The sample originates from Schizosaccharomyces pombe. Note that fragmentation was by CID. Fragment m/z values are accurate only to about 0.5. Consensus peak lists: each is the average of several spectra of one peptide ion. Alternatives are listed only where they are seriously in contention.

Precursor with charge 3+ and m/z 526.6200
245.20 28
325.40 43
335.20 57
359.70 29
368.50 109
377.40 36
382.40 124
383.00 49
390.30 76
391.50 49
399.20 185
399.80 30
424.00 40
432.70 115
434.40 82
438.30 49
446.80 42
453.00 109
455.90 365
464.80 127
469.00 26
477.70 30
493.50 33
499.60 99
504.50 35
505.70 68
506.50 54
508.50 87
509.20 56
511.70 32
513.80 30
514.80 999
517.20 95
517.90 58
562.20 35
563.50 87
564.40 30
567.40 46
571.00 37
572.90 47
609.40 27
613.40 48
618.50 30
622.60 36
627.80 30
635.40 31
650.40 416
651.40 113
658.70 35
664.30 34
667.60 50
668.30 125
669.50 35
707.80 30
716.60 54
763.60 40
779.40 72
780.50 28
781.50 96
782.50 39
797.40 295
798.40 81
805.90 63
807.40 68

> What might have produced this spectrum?
KPVLETLM(+15.99)SEVTSK
Assignment confidence: firm

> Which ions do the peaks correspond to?
325.40	b(3)
335.20	y(3)
382.40	b(7)-H2O 2+
399.20	y(7) 2+
434.40	y(4)
438.30	b(4)
455.90	y(8) 2+
464.80	b(8) 2+
499.60	b(9)-H2O 2+
508.50	b(9) 2+
563.50	y(5)
564.40	y(5) isotope
567.40	b(5)
650.40	y(6)
651.40	y(6) isotope
668.30	b(6)
781.50	b(7)
782.50	b(7) isotope
797.40	y(7)
798.40	y(7) isotope

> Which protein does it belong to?
Dolichol-phosphate mannosyltransferase (dpm1, O14466), residues 169 to 182.

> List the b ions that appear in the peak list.
b3, b4, b5, b6, b7, b8 and b9.

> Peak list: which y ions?
y3, y4, y5, y6, y7 and y8.